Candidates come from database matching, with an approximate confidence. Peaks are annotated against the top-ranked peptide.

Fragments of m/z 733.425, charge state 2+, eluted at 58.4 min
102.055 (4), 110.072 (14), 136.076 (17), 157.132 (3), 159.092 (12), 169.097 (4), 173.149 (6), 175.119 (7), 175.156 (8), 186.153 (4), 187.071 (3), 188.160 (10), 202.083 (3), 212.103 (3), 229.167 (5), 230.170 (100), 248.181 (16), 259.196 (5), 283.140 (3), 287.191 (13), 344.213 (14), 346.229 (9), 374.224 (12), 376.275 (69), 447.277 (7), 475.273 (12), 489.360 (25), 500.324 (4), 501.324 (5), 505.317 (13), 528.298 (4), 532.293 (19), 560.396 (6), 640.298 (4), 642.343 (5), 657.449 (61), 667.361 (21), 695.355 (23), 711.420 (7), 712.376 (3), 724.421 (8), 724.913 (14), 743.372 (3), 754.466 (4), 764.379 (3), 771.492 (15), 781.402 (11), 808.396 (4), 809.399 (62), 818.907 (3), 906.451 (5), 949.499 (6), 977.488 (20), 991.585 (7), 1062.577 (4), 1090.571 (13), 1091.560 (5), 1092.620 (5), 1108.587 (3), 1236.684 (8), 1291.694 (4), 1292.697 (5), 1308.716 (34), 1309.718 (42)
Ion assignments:
mz,ion
376.275,y1 +K(+229.16)
489.360,y2 +L
560.396,y3 +A
657.449,y4 +P
771.492,y5 +N
991.585,y7 +GY
1092.620,y8 +T
287.191,b1 +(+229.16)-G
374.224,b2 +S
475.273,b3 +T
532.293,b4 +G
695.355,b5 +Y
809.399,b6 +N
906.451,b7 +P
977.488,b8 +A
1090.571,b9 +L
754.466,y5-17
259.196,a1
346.229,a2
447.277,a3
667.361,a5
781.402,a6
949.499,a8
1062.577,a9
724.421,prec-18^2+
724.913,prec-17^2+
169.097,int PA
212.103,int NP
283.140,int NPA
136.076,Y immonium
230.170,intact tag
Leading candidate: (+229.16)-GSTGYNPALK(+229.16)
Confidence in the match: 99%
Molecular formula: C60[13C]8H110N14[15N]2O19; Matched intensity: 68%; Bonds covered: 9 of 9; Neutral mass: 1464.835 Da; Order not fixed by the main ion series: none

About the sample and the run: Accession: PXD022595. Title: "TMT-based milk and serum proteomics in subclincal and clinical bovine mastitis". Biological source: Bos taurus. Recorded for this sample: material: serum. Proteins were subjected to digestion with trypsin. Acquisition instrument: Q Exactive.